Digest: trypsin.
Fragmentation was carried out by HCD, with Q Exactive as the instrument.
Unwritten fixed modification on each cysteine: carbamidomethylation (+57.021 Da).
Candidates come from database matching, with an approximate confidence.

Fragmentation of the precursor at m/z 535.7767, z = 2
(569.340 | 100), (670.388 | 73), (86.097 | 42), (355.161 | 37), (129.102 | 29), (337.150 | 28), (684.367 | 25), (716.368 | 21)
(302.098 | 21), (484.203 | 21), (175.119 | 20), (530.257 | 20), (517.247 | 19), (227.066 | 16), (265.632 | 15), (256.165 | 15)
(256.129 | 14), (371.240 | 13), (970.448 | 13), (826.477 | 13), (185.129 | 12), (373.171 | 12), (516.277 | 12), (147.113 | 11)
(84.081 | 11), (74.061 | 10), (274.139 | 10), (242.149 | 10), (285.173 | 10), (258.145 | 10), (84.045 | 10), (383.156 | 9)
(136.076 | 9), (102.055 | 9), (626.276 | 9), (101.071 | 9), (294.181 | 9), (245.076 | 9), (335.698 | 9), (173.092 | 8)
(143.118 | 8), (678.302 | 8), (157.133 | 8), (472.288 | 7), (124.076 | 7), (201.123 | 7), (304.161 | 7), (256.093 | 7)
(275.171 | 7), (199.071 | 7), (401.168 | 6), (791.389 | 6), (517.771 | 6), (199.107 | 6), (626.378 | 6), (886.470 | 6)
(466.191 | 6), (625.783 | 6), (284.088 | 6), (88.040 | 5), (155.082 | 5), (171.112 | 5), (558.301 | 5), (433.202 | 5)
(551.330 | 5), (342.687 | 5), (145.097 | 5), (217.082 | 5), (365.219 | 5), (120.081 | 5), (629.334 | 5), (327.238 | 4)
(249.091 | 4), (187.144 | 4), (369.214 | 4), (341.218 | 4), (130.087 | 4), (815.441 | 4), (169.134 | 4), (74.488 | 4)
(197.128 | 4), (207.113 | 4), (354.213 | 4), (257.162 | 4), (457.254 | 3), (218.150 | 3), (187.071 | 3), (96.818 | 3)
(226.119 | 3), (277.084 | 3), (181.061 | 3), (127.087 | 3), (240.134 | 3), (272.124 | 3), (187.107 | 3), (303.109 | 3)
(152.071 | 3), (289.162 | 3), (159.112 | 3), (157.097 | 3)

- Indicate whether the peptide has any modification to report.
  No.

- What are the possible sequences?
  EDGVTPTPVR [99%]

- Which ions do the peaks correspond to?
    74.061 imm T
  84.045 imm E-18
  88.040 imm D
  102.055 a1
  175.119 y1
  217.082 a2
  227.066 b2-18
  240.134 int(GVT-18)
  245.076 b2
  257.162 y2-17
  258.145 int(GVT)
  272.124 int(DGV)
  284.088 b3-18
  285.173 y5^2
  302.098 b3
  335.698 y6^2
  354.213 y3-17
  371.240 y3
  373.171 a4
  383.156 b4-18
  401.168 b4
  472.288 y4
  484.203 b5-18
  551.330 y5-18
  569.340 y5
  670.388 y6
  826.477 y8